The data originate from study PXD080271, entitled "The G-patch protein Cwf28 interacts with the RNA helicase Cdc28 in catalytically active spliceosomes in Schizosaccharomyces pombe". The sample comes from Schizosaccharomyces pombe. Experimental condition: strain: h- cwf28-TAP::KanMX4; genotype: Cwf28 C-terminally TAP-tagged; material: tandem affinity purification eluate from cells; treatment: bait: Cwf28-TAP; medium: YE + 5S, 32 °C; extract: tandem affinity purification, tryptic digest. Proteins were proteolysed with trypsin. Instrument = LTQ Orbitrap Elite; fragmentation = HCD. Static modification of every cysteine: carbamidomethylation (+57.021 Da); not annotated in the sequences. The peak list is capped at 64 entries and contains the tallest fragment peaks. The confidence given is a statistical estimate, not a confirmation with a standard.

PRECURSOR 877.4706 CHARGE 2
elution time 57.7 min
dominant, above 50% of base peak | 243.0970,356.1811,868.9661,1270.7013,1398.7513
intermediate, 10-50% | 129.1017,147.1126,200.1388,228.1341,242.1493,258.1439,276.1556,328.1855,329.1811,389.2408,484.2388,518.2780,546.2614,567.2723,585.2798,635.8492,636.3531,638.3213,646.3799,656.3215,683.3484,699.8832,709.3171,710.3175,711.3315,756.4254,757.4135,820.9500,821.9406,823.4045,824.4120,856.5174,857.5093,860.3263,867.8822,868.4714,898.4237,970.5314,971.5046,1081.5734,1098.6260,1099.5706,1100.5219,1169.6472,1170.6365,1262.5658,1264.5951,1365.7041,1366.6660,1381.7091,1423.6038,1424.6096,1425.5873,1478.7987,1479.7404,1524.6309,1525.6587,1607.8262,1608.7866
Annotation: [(147.1126, "y(1) +K"), (276.1556, "y(2) +E"), (389.2408, "y(3) +L"), (518.2780, "y(4) +E"), (646.3799, "y(5) +K"), (856.5174, "y(7) +PL"), (1098.6260, "y(9) +QN"), (1169.6472, "y(10) +A"), (1270.7013, "y(11) +T"), (635.8492, "y(11)^2+"), (1398.7513, "y(12) +Q"), (699.8832, "y(12)^2+"), (756.4254, "y(13)^2+ +I"), (820.9500, "y(14)^2+ +E"), (243.0970, "b(2) +[+42.0106]-AE"), (356.1811, "b(3) +I"), (484.2388, "b(4) +Q"), (585.2798, "b(5) +T"), (656.3215, "b(6) +A"), (898.4237, "b(8) +QN"), (1365.7041, "b(12)"), (683.3484, "b(12)^2+"), (1478.7987, "b(13) +L"), (1607.8262, "b(14) +E"), (129.1017, "y(1)-H2O"), (258.1439, "y(2)-H2O"), (1081.5734, "y(9)-NH3"), (1381.7091, "y(12)-NH3"), (567.2723, "b(5)-H2O"), (638.3213, "b(6)-H2O"), (328.1855, "a(3)"), (868.4714, "precursor-H2O^2+"), (868.9661, "precursor-NH3^2+"), (242.1493, "int. IQ"), (636.3531, "y(11)^2+ isotope")]
Interpretation: [+42.0106]-AEIQTAQNPLKELEK, very high, 99%
Molecular formula: C76H128N20O27
Theoretical neutral mass: 1752.9258 Da
Precursor mass error: +0.5 ppm
Bond coverage: 12 of 14
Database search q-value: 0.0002
Residues the ladder does not order: Q7-N8, P9-L10